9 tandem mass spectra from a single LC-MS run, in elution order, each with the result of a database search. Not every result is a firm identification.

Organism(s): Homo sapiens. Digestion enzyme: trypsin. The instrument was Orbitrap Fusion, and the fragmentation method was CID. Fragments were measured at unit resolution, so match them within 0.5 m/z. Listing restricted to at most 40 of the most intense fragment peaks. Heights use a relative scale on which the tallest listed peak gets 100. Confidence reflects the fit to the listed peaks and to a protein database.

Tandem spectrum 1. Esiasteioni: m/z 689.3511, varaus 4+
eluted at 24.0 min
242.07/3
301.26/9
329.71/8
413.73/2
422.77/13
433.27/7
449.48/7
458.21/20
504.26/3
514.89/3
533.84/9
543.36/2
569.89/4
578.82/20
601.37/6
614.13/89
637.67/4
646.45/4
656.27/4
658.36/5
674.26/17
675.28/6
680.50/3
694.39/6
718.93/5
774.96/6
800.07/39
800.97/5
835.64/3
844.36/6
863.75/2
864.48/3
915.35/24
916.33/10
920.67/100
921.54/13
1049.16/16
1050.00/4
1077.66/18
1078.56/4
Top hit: (+229.16)-GENGSP(+15.99)GAP(+15.99)GAP(+15.99)GHP(+15.99)GPP(+15.99)GPVGPAGK(+229.16), 0.30
Fragment matches: 433.27 -> y2 | 504.26 -> y3 | 601.37 -> y4 | 301.26 -> y4^2 | 658.36 -> y5 | 329.71 -> y5^2 | 800.07 -> y15^2 | 533.84 -> y15^3 | 835.64 -> y16^2 | 920.67 -> y18^2 | 614.13 -> y18^3 | 674.26 -> b5 | 844.36 -> b7 | 422.77 -> b7^2 | 915.35 -> b8 | 458.21 -> b8^2 | 578.82 -> b11^2 | 1049.16 -> b21^2 | 1077.66 -> b22^2 | 656.27 -> b5-H2O | 675.28 -> b5 iso1 | 916.33 -> b8 iso1

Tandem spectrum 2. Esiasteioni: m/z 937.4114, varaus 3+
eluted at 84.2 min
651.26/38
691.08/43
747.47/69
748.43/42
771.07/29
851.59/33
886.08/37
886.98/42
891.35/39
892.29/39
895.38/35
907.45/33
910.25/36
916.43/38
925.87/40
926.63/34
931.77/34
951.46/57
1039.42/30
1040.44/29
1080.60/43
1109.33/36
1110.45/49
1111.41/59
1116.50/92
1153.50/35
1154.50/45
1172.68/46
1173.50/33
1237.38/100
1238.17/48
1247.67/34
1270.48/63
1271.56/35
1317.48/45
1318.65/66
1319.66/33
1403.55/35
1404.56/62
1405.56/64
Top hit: (+229.16)-AC(+57.02)TEAEFAC(+57.02)HSYN(+0.98)EC(+57.02)VALEYR, 0.90
Fragment matches: 651.26 -> y5 | 910.25 -> y7 | 1039.42 -> y8 | 1154.50 -> y9 | 1317.48 -> y10 | 1404.56 -> y11 | 771.07 -> y12^2 | 851.59 -> y13^2 | 886.98 -> y14^2 | 891.35 -> b6 | 747.47 -> b11^2 | 1080.60 -> b16^2 | 1172.68 -> b18^2 | 1318.65 -> b20^2 | 1405.56 -> y11 iso1

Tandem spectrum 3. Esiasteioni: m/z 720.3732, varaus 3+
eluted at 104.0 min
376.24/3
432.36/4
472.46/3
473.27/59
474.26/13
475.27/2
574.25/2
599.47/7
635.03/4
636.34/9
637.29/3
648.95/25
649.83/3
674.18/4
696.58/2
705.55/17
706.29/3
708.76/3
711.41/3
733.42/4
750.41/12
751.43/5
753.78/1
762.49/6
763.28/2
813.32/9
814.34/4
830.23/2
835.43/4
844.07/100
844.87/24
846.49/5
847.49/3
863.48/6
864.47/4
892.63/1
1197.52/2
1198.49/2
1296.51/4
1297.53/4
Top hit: (+229.16)-YYEQPDN(+0.98)GVLNYPK(+229.16), 0.95
Fragment matches: 376.24 -> y1 | 473.27 -> y2 | 636.34 -> y3 | 750.41 -> y4 | 863.48 -> y5 | 432.36 -> y5^2 | 813.32 -> b4 | 1197.52 -> b8 | 599.47 -> b8^2 | 1296.51 -> b9 | 648.95 -> b9^2 | 705.55 -> b10^2 | 762.49 -> b11^2 | 844.07 -> b12^2 | 733.42 -> y4-NH3 | 846.49 -> y5-NH3 | 474.26 -> y2 iso1 | 637.29 -> y3 iso1 | 751.43 -> y4 iso1 | 814.34 -> b4 iso1 | 847.49 -> y5-NH3 iso1 | 864.47 -> y5 iso1 | 1297.53 -> b9 iso1

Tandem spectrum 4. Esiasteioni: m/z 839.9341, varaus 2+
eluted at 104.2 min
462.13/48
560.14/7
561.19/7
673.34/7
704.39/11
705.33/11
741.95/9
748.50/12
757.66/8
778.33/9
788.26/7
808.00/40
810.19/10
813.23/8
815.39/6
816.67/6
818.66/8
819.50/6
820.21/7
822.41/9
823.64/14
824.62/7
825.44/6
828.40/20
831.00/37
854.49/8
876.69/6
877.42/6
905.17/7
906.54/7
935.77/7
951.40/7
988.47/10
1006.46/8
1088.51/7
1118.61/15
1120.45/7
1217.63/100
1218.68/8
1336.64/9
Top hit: none found

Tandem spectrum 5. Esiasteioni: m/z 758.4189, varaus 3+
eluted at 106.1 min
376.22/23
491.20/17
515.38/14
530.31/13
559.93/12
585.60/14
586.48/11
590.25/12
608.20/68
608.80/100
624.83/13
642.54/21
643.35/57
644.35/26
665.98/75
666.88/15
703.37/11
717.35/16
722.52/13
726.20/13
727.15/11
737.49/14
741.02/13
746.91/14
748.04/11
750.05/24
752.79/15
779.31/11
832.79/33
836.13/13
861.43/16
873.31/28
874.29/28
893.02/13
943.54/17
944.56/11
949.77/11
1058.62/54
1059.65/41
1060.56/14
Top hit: (+229.16)-GRDTLQEAN(+0.98)DILNNLK(+229.16), 0.95
Fragment matches: 376.22 -> y1 | 717.35 -> y4 | 943.54 -> y6 | 1058.62 -> y7 | 515.38 -> b7^2 | 608.80 -> b9^2 | 665.98 -> b10^2 | 722.52 -> b11^2 | 779.31 -> b12^2 | 836.13 -> b13^2 | 893.02 -> b14^2 | 949.77 -> b15^2 | 530.31 -> a3 | 944.56 -> y6 iso1 | 1059.65 -> y7 iso1

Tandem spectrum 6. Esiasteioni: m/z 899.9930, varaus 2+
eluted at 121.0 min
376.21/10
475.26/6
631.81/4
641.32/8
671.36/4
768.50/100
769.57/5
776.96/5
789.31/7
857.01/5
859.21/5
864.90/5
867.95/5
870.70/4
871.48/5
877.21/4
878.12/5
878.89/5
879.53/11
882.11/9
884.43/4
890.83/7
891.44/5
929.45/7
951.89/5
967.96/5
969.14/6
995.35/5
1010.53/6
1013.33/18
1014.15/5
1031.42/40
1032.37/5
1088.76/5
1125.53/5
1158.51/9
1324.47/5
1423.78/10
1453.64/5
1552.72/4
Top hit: WIGSETDLEPPVVK(+229.16), 0.90
Fragment matches: 376.21 -> y1 | 475.26 -> y2 | 671.36 -> y4 | 768.50 -> y5 | 1010.53 -> y7 | 1125.53 -> y8 | 789.31 -> b7 | 1031.42 -> b9 | 1324.47 -> b12 | 1423.78 -> b13 | 879.53 -> y6-H2O | 884.43 -> b8-H2O | 1013.33 -> b9-H2O | 769.57 -> y5 iso1 | 1014.15 -> b9-H2O iso1 | 1032.37 -> b9 iso1

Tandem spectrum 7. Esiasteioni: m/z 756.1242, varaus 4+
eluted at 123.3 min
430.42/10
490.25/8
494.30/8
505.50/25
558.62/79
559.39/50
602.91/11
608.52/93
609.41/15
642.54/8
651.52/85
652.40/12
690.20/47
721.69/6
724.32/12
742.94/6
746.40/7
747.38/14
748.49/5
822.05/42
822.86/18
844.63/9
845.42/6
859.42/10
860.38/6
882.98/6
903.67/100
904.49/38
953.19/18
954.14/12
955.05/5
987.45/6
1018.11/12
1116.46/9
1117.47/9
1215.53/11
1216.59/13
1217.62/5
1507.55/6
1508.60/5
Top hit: (+229.16)-LN(+0.98)EC(+57.02)LQEVYEPDWPGRDEANK(+229.16), 0.60 or (+229.16)-LNEC(+57.02)LQEVYEPDWPGRDEANK(+229.16) at M+1, 0.15 or (+229.16)-LNEC(+57.02)LQ(+0.98)EVYEPDWPGRDEANK(+229.16), 0.10
Fragment matches (best match): 490.25 -> y2 | 690.20 -> y4 | 558.62 -> y8^2 | 651.52 -> y9^2 | 505.50 -> y11^3 | 822.05 -> y12^2 | 903.67 -> y13^2 | 602.91 -> y13^3 | 953.19 -> y14^2 | 721.69 -> y16^3 | 747.38 -> b4 | 1117.47 -> b7 | 1216.59 -> b8 | 430.42 -> a2 or b5^2 | 748.49 -> b4 iso1 | 1217.62 -> b8 iso1

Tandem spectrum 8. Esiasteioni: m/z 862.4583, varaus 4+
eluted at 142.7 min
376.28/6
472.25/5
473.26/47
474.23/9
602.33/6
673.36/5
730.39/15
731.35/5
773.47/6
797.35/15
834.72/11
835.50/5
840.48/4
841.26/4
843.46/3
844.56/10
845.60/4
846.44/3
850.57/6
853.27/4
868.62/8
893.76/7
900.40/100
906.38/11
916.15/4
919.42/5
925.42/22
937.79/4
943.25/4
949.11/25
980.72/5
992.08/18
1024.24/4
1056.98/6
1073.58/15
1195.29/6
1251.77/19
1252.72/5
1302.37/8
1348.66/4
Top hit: (+229.16)-VIPSVVIEPASNHEEEGENEITIGAEPK(+229.16) at M+1, 0.90
Fragment matches: 376.28 -> y1 | 473.26 -> y2 | 602.33 -> y3 | 673.36 -> y4 | 730.39 -> y5 | 843.46 -> y6 | 916.15 -> b15^2 | 980.72 -> b16^2 | 1073.58 -> b18^2 | 1195.29 -> b20^2 | 1251.77 -> b21^2 | 1302.37 -> b22^2 | 474.23 -> y2 iso1 | 731.35 -> y5 iso1

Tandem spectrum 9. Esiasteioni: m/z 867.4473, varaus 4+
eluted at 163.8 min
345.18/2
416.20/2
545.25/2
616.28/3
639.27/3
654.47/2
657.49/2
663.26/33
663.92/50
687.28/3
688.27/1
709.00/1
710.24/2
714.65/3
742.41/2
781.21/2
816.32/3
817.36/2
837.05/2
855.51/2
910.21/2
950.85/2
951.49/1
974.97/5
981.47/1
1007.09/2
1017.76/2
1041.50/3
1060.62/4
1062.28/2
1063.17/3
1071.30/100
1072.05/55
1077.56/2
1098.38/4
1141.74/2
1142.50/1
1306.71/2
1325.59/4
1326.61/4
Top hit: (+229.16)-QAEAILSN(+0.98)QEYTLAHLEPPDSLEAAEAGIR, 0.25 or (+229.16)-QAEAILSNQ(+0.98)EYTLAHLEPPDSLEAAEAGIR, 0.15
These differ only in where the modification sits.
Fragment matches (best match): 345.18 -> y3 | 416.20 -> y4 | 545.25 -> y5 | 616.28 -> y6 | 687.28 -> y7 | 816.32 -> y8 | 1325.59 -> y13 | 663.26 -> y13^2 | 742.41 -> b5 | 1071.30 -> b17^2 | 1326.61 -> b22^2 | 688.27 -> y7 iso1